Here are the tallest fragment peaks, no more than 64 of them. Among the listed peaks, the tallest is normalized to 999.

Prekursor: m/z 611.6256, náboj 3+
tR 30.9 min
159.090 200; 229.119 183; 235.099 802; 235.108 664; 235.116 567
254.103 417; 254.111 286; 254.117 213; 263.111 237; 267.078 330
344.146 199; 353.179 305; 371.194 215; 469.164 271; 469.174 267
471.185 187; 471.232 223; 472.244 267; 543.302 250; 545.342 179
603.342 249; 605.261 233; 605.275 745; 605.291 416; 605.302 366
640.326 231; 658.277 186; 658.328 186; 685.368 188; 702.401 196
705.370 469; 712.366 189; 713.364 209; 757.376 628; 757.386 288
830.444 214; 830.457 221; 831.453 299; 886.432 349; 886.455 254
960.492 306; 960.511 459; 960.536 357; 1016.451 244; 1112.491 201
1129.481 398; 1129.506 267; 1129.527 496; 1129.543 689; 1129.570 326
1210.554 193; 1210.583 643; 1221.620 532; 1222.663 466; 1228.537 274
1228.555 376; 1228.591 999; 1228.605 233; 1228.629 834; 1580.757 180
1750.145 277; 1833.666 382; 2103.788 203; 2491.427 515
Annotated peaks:
mz,ion
235.099,y2 +TD
605.275,y6
344.146,b3 +DDL
472.244,b4 +K
658.328,b5 +W
757.386,b6 +V
886.432,b7 +E
1129.506,b9 +EN
1228.591,b10 +V
640.326,b5-H2O
1112.491,b9-NH3
1210.583,b10-H2O
1580.757,b14-H2O
371.194,int. VPSS
543.302,int. DLKW
159.090,immonium W
Putative IDs:
- DDLKWVEENVPSSVTD 99%
Monoisotopic mass: 1831.8476 Da
Intensity explained: 27%
Bond coverage: 8 of 15
Protein match: Transmembrane protein 87A (TMEM87A, Q8NBN3)
Organism: Homo sapiens
Neutral mass: 1831.855 Da

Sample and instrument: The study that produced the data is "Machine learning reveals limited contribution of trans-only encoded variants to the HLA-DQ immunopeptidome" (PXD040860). The material is from Homo sapiens. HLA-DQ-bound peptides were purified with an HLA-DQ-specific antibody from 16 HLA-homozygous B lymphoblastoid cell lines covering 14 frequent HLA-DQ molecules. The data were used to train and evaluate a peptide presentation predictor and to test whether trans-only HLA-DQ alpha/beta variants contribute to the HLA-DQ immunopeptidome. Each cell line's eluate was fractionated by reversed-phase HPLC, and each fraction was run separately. Sample conditions: run type: fraction series; strain: IHW09063; material: HLA-homozygous B lymphoblastoid cells; medium: RPMI with 15% fetal bovine serum and sodium pyruvate; extract: HLA-DQ-bound peptides (SPVL3 antibody affinity eluate); fraction: RP-HPLC fraction 22. Protease digestion: not performed. Acquisition instrument: TripleTOF 5600.